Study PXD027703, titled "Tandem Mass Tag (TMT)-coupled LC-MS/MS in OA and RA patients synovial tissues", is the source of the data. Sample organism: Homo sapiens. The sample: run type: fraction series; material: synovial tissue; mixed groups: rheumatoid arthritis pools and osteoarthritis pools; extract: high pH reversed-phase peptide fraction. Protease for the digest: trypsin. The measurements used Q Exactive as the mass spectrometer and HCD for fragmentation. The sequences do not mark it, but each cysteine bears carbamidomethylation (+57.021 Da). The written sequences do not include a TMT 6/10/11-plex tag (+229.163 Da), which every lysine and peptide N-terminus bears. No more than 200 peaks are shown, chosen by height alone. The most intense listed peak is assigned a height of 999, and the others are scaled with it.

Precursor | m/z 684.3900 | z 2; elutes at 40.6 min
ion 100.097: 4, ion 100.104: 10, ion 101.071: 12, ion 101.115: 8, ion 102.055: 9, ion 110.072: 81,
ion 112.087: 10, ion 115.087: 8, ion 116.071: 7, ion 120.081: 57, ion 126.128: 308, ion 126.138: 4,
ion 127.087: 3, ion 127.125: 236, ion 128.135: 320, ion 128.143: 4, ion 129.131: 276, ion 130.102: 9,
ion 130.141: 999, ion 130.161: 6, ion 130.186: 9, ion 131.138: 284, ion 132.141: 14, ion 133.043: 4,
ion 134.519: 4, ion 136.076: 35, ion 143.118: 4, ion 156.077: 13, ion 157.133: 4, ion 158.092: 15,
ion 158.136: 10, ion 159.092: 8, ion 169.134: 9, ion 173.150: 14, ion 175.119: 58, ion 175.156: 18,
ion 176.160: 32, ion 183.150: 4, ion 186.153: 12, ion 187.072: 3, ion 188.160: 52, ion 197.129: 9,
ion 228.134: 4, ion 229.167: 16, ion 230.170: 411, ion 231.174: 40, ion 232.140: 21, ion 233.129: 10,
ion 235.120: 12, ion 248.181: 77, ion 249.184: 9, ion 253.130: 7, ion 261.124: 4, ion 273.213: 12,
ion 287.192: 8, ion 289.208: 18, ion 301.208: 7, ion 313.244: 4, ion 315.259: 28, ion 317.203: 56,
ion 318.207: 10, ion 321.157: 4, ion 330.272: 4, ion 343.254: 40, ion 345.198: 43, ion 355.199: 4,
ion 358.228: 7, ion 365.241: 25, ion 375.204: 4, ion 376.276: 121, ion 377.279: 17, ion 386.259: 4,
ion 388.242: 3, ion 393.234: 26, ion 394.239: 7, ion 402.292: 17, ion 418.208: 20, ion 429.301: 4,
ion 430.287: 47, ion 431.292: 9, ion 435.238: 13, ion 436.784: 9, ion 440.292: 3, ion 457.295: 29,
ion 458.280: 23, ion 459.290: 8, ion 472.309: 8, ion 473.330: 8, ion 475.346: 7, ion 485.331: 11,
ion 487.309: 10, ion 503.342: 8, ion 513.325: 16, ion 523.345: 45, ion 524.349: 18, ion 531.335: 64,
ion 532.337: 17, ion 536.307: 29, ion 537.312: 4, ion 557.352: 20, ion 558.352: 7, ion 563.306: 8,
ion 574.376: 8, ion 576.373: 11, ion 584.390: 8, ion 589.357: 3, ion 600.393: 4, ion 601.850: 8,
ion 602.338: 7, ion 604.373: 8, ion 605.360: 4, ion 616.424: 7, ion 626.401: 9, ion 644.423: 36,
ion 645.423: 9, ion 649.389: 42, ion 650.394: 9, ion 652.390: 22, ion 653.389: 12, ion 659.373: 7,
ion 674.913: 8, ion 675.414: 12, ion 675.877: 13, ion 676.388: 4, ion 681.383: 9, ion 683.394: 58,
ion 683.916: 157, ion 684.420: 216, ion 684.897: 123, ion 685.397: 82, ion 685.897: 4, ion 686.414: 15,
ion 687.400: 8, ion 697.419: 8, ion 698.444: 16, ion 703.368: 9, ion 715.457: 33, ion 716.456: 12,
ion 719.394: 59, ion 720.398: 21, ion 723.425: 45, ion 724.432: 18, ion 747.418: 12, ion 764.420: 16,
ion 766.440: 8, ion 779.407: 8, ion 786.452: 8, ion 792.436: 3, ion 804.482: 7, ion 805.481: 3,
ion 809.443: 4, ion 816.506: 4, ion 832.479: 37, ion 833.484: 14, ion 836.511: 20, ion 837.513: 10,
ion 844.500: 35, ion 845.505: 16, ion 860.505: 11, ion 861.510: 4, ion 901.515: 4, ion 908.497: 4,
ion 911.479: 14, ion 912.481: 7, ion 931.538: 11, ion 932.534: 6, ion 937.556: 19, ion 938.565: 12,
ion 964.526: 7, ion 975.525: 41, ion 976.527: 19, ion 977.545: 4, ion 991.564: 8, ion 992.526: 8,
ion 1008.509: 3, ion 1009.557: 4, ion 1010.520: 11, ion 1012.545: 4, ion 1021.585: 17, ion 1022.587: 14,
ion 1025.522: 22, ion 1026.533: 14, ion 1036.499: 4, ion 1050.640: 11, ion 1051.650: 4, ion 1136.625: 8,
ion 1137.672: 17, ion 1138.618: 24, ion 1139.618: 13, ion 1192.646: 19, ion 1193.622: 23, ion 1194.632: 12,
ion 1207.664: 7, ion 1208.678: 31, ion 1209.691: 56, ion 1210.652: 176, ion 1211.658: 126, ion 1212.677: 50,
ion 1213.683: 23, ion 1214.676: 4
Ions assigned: imm. F (120.081), reporter (126.128), reporter (127.125), reporter (128.135), reporter (128.143), reporter (129.131), reporter (130.141), reporter (131.138), reporter M+1 (132.141), imm. C(cam) (133.043), tag ion (230.170), tag ion M+1 (231.174), a1 (315.259), b1 (343.254), y1 (376.276), y1 M+1 (377.279), a2 (429.301), b2 (457.295), y2 (536.307), y2 M+1 (537.312), a3 (576.373), b3 (604.373), y3 (649.389), y3 M+1 (650.394), precursor-17^2 (675.877), b4 (719.394), b4 M+1 (720.398), y4 (764.420), a5 (804.482), a5 M+1 (805.481), b5 (832.479), b5 M+1 (833.484), y5 (911.479), y5 M+1 (912.481), b6 (992.526), y6-17 (1008.509), y6 (1025.522), y6 M+1 (1026.533)
Proposed peptide: LNFDLCK, probability 99%
PTMs: only the fixed ones
Elemental formula: C56[13C]8H104N12[15N]2O16S
Precursor mass error: -2.2 ppm
Share of listed intensity explained: 52%
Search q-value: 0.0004
Taxon: Homo sapiens